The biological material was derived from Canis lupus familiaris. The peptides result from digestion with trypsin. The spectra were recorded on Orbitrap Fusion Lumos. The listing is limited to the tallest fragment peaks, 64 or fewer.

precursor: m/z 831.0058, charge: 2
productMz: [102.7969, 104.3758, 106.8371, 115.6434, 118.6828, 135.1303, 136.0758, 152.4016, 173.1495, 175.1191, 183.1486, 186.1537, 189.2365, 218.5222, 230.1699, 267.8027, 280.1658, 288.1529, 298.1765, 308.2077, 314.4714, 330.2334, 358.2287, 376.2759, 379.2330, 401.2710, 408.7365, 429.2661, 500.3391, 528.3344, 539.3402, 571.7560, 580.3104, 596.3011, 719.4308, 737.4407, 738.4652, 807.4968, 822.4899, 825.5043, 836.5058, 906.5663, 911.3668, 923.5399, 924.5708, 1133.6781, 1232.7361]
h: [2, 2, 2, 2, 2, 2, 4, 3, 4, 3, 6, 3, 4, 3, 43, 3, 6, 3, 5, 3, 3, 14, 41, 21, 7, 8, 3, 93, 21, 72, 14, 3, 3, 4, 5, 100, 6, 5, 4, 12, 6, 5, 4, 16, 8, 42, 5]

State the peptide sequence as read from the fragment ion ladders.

For precursor m/z 831.0058 and charge 2+: neutral mass 1659.997 Da.

y series | from C-terminus | start H2O + H+ (19.018):
y1 376.2759: +357.2581 = K(+229.16)
y2 539.3402: +163.0643 = Y
y4 737.4407: +198.1005 = tentatively P + T, order unknown
y5 836.5058: +99.0651 = V
y6 923.5399: +87.0341 = S
y8 1133.6781: +210.1382 = tentatively L/I + P, order unknown
y9 1232.7361: +99.0580 = V
From the last y ion to the whole peptide (MH+): 428.27 = tentatively A + Q, after taking off the terminal +229.16, order unknown

b ladder (N-terminus first), start = proton (1.007):
b1 358.2287: +357.2214 = Q with the terminal +229.16
b2 429.2661: +71.0374 = A
b3 528.3344: +99.0683 = V
b5 738.4652: +210.1308 = tentatively L/I + P, order unknown
b6 825.5043: +87.0391 = S
b7 924.5708: +99.0665 = V

Sequence with mass gaps: [+229.1629]-QAV[210.1308 Da]SV[198.1005 Da]YK[+229.1629].

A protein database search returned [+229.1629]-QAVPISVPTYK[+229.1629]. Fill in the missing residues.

The gap of 210.1308 is PI, calculated 210.137.
The gap of 198.1005 is PT, calculated 198.100.
Total: 1659.997 Da calculated, 1659.997 Da from the precursor.

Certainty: very high
Assignments:
376.2759 y1
539.3402 y2
737.4407 y4
836.5058 y5
923.5399 y6
1133.6781 y8
1232.7361 y9
358.2287 b1
429.2661 b2
528.3344 b3
738.4652 b5
825.5043 b6
924.5708 b7
719.4308 y4-H2O
807.4968 b6-H2O
906.5663 b7-H2O
330.2334 a1
401.2710 a2
500.3391 a3
822.4899 precursor-NH3++
280.1658 int. PIS-H2O
298.1765 int. PIS
136.0758 immonium Y
230.1699 cleaved tag